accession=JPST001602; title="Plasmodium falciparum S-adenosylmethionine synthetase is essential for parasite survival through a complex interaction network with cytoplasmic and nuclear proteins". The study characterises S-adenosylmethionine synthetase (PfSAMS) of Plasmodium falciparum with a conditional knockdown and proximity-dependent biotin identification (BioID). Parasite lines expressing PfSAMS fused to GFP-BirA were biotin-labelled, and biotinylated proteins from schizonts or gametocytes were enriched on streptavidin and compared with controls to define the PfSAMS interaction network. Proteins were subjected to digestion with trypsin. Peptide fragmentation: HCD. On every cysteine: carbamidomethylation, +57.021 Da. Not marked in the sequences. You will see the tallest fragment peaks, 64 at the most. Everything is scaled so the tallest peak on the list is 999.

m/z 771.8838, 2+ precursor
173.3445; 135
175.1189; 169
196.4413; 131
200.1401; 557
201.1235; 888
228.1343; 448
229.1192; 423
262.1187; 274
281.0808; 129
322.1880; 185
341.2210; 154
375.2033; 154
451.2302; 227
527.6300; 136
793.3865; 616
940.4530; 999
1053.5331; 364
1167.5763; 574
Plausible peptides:
1. DLFNLFNLDEFR (high)
PTMs: none; Precursor mass error: +1.0 ppm; Explained intensity: 90%; Bonds covered: 8 of 11; Observed mass: 1541.753 Da; Order not fixed by the main ion series: D1-L2, N7-D9
Fragment assignments:
175.12 y1
322.19 y2
451.23 y3
793.39 y6
940.45 y7
1053.53 y8
1167.58 y9
229.12 b2
201.12 a2
200.14 internal NL-CO
228.13 internal NL
262.12 internal FN
375.20 internal LFN